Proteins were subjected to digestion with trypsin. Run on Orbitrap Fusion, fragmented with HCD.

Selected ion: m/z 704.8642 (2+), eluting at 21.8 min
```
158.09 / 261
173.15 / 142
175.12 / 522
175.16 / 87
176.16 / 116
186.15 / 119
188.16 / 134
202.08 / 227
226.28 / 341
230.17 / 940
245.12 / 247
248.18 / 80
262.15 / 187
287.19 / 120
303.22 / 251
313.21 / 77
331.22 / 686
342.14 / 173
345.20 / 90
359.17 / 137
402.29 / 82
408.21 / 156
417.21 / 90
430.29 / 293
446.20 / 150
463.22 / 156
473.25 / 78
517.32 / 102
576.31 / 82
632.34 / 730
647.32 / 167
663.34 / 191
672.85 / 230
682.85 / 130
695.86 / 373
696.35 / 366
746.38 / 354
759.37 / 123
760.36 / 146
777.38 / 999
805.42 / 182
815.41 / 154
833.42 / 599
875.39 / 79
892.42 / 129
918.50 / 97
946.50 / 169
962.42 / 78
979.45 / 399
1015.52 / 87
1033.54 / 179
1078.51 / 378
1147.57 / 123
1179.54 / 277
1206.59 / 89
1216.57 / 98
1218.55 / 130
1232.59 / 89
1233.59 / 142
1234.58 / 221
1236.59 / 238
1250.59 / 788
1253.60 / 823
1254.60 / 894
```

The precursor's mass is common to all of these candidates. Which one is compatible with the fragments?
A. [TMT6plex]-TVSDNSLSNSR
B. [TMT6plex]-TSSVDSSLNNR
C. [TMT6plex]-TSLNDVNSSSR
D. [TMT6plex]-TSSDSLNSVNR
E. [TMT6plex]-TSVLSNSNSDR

A, which is [TMT6plex]-TVSDNSLSNSR. The matched b and y ions number 18 for A, 3 for B, 5 for C, 3 for D and 6 for E.

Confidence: near certain, 99%
Ions assigned:
158.09 → y(1)-NH3+
175.12 → y(1)+
202.08 → internal-NS
230.17 → whole tag
245.12 → y(2)-NH3+
262.15 → y(2)+
303.22 → a(1)+
331.22 → b(1)+
359.17 → y(3)-NH3+
402.29 → a(2)+
430.29 → b(2)+
446.20 → y(4)-NH3+
463.22 → y(4)+
517.32 → b(3)+
576.31 → y(5)+
632.34 → b(4)+
663.34 → y(6)+
695.86 → p-H2O++
696.35 → p-NH3++
746.38 → b(5)+
759.37 → y(7)-H2O+
760.36 → y(7)-NH3+
777.38 → y(7)+
805.42 → a(6)+
815.41 → b(6)-H2O+
833.42 → b(6)+
875.39 → y(8)-NH3+
892.42 → y(8)+
918.50 → a(7)+
946.50 → b(7)+
962.42 → y(9)-NH3+
979.45 → y(9)+
1015.52 → b(8)-H2O+
1033.54 → b(8)+
1078.51 → y(10)+
1147.57 → b(9)+